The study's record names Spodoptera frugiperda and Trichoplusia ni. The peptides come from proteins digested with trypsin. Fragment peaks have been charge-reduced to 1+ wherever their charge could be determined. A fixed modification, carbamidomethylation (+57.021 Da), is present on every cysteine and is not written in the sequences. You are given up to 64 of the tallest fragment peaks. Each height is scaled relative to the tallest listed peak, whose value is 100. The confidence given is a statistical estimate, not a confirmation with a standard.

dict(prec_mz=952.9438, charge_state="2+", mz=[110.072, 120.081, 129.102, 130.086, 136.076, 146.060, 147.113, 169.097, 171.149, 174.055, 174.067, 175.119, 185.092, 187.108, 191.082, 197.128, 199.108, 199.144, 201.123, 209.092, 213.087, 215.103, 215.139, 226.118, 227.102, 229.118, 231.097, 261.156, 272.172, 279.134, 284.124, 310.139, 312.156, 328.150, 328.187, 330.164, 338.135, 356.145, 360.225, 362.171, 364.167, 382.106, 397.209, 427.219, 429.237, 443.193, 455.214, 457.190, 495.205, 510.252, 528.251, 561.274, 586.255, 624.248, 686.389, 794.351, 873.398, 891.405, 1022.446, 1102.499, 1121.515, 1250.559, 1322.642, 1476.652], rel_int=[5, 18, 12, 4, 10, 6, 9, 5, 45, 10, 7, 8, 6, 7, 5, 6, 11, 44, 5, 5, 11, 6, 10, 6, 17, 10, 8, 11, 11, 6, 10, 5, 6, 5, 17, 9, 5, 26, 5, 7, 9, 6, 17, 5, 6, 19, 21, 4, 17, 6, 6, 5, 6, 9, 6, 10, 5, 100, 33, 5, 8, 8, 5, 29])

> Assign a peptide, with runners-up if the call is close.
VVETPEEVMPGLEMGCK
ID confidence: very strong, 99%
Runners-up: -

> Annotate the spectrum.
147.113 = y1, 364.167 = y3, 495.205 = y4, 624.248 = y5, 794.351 = y7, 891.405 = y8, 1022.446 = y9, 1121.515 = y10, 1250.559 = y11, 1476.652 = y13, 199.144 = b2, 328.187 = b3, 429.237 = b4, 129.102 = y1-H2O, 130.086 = y1-NH3, 873.398 = y8-H2O, 171.149 = a2, 199.108 = TP internal, 201.123 = VE-CO internal, 209.092 = PE-H2O internal, 213.087 = ET-H2O internal, 227.102 = PE internal, 229.118 = VE internal, 231.097 = ET internal, 310.139 = ETP-H2O internal, 312.156 = VET-H2O internal, 328.150 = ETP internal, 330.164 = VET internal, 338.135 = PEE-H2O internal, 356.145 = PEE internal, 397.209 = PGLE internal, 427.219 = VETP internal, 455.214 = PEEV internal, 457.190 = ETPE internal, 528.251 = PGLEM internal, 586.255 = PEEVM internal

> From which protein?
SFRICE_004161 (SFRICE_004161, A0A2H1V6L4, Spodoptera frugiperda), residues 86 to 102; it is shared, with other genes numbering 1.

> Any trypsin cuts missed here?
There are none.

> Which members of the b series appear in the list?
b2, b3 and b4.

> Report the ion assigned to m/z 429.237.
The peak at m/z 429.237 belongs to b4, i.e. the first 4 residues (VVET), charge 1+.